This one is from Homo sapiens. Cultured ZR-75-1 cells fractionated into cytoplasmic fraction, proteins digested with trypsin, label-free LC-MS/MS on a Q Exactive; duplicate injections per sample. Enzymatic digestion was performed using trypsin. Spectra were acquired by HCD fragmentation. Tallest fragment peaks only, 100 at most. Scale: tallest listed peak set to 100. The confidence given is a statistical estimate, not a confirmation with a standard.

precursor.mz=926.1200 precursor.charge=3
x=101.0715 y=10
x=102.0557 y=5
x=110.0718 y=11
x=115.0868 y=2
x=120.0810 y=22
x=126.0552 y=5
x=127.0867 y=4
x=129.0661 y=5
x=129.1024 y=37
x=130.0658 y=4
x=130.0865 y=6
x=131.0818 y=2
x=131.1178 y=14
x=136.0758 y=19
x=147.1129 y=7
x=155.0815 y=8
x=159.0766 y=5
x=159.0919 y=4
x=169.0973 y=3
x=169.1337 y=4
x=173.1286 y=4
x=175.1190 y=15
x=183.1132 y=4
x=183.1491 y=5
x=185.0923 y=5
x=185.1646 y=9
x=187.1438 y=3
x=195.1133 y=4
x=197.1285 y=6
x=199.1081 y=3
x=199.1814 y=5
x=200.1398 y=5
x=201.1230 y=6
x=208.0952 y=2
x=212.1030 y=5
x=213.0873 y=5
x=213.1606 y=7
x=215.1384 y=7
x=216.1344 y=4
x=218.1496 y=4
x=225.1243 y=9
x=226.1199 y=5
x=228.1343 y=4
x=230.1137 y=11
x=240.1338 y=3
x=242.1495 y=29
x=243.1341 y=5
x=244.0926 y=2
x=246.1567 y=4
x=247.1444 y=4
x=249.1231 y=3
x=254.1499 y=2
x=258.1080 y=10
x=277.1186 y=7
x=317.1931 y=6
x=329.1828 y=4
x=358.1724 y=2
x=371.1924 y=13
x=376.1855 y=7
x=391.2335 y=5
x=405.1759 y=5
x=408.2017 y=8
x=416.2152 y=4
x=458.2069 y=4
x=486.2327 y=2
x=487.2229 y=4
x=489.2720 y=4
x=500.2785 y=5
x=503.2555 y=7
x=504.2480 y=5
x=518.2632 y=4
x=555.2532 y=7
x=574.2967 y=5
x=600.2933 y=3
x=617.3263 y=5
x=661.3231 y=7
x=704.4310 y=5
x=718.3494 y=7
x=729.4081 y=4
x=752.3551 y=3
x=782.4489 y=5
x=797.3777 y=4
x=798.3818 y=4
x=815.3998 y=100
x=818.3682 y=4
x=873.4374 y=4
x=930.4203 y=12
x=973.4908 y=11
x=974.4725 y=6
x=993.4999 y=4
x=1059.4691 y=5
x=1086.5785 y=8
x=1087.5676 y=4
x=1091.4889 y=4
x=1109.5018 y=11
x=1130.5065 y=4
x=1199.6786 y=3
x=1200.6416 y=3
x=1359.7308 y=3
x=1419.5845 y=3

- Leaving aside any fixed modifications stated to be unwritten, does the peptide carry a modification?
  Yes, it has carbamidomethylation on C14.

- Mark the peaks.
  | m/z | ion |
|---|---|
| 175.1190 | y1 |
| 246.1567 | y2 |
| 317.1931 | y3 |
| 503.2555 | y5 |
| 574.2967 | y6 |
| 661.3231 | y7 |
| 718.3494 | y8 |
| 815.3998 | y9 |
| 408.2017 | y9++ |
| 930.4203 | y10 |
| 1059.4691 | y11 |
| 1130.5065 | y12 |
| 1419.5845 | y14 |
| 242.1495 | b2 |
| 371.1924 | b3 |
| 518.2632 | b4 |
| 617.3263 | b5 |
| 486.2327 | y5-NH3 |
| 797.3777 | y9-H2O |
| 798.3818 | y9-NH3 |
| 225.1243 | b2-NH3 |
| 600.2933 | b5-NH3 |
| 258.1080 | int. AGE |
| 376.1855 | int. EFV |
| 405.1759 | int. QEF |
| 416.2152 | int. ASKE |
| 489.2720 | int. EFVL |
| 504.2480 | int. QEFV |
| 101.0715 | imm Q |
| 102.0557 | imm E |
| 120.0810 | imm F |

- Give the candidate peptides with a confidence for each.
  1) LQEFVLVASKELEC[Carbamidomethyl]AEDPGSAGEAAR (99%)

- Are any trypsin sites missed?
  Cleavage was missed after K10, for a total of 1.

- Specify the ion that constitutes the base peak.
  What appears at m/z 815.3998 is y9, namely the last 9 residues (PGSAGEAAR), charge 1+.

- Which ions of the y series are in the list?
  y1, y2, y3, y5, y6, y7, y8, y9, y10, y11, y12 and y14.